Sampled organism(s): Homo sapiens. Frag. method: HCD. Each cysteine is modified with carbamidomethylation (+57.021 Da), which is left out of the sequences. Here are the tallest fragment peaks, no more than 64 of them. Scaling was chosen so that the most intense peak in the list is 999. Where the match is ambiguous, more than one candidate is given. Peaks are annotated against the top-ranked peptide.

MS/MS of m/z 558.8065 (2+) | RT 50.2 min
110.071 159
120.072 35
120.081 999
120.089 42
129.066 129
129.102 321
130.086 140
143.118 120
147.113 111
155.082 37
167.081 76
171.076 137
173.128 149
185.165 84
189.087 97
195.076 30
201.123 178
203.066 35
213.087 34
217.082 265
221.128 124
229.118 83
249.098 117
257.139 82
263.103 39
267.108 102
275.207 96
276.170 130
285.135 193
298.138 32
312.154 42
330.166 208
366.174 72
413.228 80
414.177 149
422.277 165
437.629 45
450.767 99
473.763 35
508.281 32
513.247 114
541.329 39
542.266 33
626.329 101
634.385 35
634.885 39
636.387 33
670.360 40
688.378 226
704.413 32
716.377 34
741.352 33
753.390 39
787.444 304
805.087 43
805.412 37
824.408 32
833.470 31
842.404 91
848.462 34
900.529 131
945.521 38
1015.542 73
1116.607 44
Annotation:
147.113 y1
275.207 y2
422.277 y3
688.378 y5
787.444 y6
900.529 y7
450.767 y7^2
508.281 y8^2
217.082 b2
330.166 b3
842.404 b7
129.102 y1-H2O
130.086 y1-NH3
670.360 y5-H2O
312.154 b3-H2O
189.087 a2
1116.607 parent
201.123 int. DL-CO
229.118 int. DL
249.098 int. EH-H2O
257.139 int. HF-CO
267.108 int. EH
276.170 int. FK
285.135 int. HF
366.174 int. VEH
413.228 int. HFK
414.177 int. EHF
513.247 int. VEHF
110.071 imm(H)
120.081 imm(F)
Candidate: TDLVEHFKK
Confidence in the match: near certain
Modified residues: none; Elemental formula: C51H81N13O15; Explained intensity: 72%; Observed mass: 1115.598 Da